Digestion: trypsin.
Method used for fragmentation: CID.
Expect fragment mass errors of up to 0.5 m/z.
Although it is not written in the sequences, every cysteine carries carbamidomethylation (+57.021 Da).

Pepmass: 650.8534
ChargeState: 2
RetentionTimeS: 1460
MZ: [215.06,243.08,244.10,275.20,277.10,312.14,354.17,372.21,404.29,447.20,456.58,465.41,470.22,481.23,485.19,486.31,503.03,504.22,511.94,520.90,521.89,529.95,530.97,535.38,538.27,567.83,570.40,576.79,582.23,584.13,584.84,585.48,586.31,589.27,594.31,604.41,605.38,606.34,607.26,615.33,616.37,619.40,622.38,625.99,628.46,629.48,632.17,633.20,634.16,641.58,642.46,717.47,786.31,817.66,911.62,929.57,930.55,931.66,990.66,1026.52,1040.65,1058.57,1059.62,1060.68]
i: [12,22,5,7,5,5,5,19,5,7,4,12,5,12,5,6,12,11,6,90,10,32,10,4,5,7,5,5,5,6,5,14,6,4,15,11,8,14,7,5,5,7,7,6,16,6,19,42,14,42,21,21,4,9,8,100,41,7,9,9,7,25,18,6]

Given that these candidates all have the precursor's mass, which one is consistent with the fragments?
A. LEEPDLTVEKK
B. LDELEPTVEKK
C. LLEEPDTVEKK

Choose A, LEEPDLTVEKK.

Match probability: 0.99
Annotated peaks: 215.06 -> a2; 243.08 -> b2; 275.20 -> y2; 354.17 -> b3-18; 372.21 -> b3; 404.29 -> y3; 465.41 -> y8^2; 486.31 -> y4-17; 520.90 -> y9-18^2; 529.95 -> y9^2; 585.48 -> y10-18^2; 594.31 -> y10^2; 604.41 -> y5; 641.58 -> p-18^2; 717.47 -> y6; 911.62 -> y8-18; 929.57 -> y8; 930.55 -> y8 13C; 1026.52 -> b9; 1040.65 -> y9-18; 1058.57 -> y9; 1059.62 -> y9 13C